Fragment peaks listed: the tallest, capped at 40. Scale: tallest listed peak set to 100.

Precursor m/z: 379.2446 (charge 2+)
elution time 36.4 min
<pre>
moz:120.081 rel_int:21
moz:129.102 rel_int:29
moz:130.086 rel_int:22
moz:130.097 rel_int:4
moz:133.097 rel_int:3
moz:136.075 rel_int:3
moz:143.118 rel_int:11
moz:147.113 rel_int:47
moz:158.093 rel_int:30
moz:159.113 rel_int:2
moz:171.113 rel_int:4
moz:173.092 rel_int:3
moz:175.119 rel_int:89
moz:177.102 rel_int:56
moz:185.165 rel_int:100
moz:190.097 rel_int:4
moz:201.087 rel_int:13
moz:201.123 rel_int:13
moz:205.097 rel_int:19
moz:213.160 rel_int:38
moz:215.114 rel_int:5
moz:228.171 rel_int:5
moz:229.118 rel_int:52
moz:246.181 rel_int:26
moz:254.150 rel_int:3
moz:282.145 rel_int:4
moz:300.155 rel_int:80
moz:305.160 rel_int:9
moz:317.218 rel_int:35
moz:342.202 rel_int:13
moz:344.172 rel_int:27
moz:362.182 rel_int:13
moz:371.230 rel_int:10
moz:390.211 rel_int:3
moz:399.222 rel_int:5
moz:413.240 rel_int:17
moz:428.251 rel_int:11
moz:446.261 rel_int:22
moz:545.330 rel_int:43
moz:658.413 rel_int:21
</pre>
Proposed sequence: VLVEAVK (99%)
Modifications: none; Theoretical neutral mass: 756.4745 Da; Error: +0.1 ppm; Bond coverage: 6 of 6; Protein: ABC transporter, ATP-binding protein (TDE_1852, Q73LL0); Residues whose order the peaks leave open: none
Peak labels: 147.113 (y1), 246.181 (y2), 317.218 (y3), 446.261 (y4), 545.330 (y5), 658.413 (y6), 213.160 (b2), 129.102 (y1-H2O), 130.086 (y1-NH3), 228.171 (y2-H2O), 428.251 (y4-H2O), 185.165 (a2), 282.145 (int(VEA-H2O)), 300.155 (int(VEA)), 342.202 (int(LVE)), 399.222 (int(VEAV)), 413.240 (int(LVEA))

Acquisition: Organism(s): Treponema denticola ATCC 35405. Sample conditions: strain: ATCC 35405. Digestion protease: trypsin. Acquisition instrument: Q Exactive.